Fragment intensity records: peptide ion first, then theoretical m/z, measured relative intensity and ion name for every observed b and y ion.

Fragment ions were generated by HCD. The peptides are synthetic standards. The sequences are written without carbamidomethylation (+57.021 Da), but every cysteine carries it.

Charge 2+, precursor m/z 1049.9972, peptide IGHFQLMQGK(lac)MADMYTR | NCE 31
171.113 -> 11 = b2
175.119 -> 100 = y1
276.167 -> 14 = y2
308.172 -> 52 = b3
439.230 -> 11 = y3
455.240 -> 28 = b4
544.249 -> 14 = y8++
570.270 -> 58 = y4
583.299 -> 46 = b5
672.334 -> 32 = b11++
685.297 -> 13 = y5
696.383 -> 14 = b6
756.334 -> 29 = y6
758.852 -> 9 = y12++
827.423 -> 4 = b7
887.375 -> 5 = y7
955.482 -> 24 = b8
964.944 -> 27 = y15++
993.455 -> 23 = y16++
1012.503 -> 16 = b9
1087.491 -> 12 = y8
1144.513 -> 17 = y9
1272.571 -> 28 = y10
1403.612 -> 49 = y11
1516.696 -> 11 = y12
1529.724 -> 7 = b13
1644.754 -> 30 = y13
1660.764 -> 3 = b14
1791.823 -> 4 = y14

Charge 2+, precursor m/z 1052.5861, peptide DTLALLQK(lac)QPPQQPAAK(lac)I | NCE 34
217.082 -> 4 = b2
330.166 -> 24 = b3
332.218 -> 38 = y2
401.203 -> 45 = b4
403.255 -> 9 = y3
514.287 -> 32 = b5
571.345 -> 41 = y5
627.371 -> 16 = b6
699.404 -> 4 = y6
755.430 -> 5 = b7
827.462 -> 2 = y7
924.515 -> 6 = y8
955.546 -> 14 = b8
1021.568 -> 100 = y9
1083.604 -> 3 = b9

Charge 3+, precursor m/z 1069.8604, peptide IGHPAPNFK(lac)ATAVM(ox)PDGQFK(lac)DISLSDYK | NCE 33
147.113 -> 37 = y1
171.113 -> 6 = b2
308.172 -> 50 = b3
310.176 -> 67 = y2
425.203 -> 15 = y3
476.262 -> 46 = b5
512.235 -> 51 = y4
517.775 -> 25 = b9++
553.293 -> 29 = b10++
603.817 -> 24 = b11++
625.319 -> 34 = y5
639.336 -> 33 = b12++
687.357 -> 10 = b7
712.351 -> 86 = y6
825.435 -> 44 = y7
834.426 -> 39 = b8
842.907 -> 45 = y14++
940.462 -> 67 = y8
1034.542 -> 55 = b9
1105.579 -> 31 = b10
1140.578 -> 50 = y9
1206.627 -> 23 = b11
1277.664 -> 51 = b12
1287.647 -> 48 = y10
1376.732 -> 47 = b13
1472.727 -> 37 = y12
1523.767 -> 40 = b14
1684.807 -> 100 = y14